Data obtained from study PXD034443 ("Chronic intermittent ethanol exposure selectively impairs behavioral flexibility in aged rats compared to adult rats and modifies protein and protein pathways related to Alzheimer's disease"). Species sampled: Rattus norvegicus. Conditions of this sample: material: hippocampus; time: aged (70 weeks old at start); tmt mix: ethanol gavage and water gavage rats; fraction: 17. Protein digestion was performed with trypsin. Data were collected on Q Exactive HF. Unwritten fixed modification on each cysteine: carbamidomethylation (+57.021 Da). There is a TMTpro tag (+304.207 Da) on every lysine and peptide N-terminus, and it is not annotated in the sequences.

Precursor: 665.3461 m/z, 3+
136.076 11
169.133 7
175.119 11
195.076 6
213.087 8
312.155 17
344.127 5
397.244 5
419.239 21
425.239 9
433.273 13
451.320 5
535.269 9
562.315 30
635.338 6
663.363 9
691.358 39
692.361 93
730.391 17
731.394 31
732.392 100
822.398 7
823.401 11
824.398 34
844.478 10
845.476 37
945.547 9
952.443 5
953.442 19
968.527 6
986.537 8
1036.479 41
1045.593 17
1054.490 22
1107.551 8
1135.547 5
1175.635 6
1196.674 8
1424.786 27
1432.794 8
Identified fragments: 175.119 -> y1, 419.239 -> y3, 730.391 -> y6, 433.273 -> b2, 562.315 -> b3, 691.358 -> b4, 822.398 -> b5, 663.363 -> a4
Assignment: GAEEMETVIPVDIMR, probability 0.99
Chemical formula: C79[13C]7H145N19[15N]2O28S2; Precursor error: -1.0 ppm; Share of listed intensity explained: 20%; Bonds covered: 7 of 14; Protein's organism: Rattus norvegicus; Neutral mass: 1993.016 Da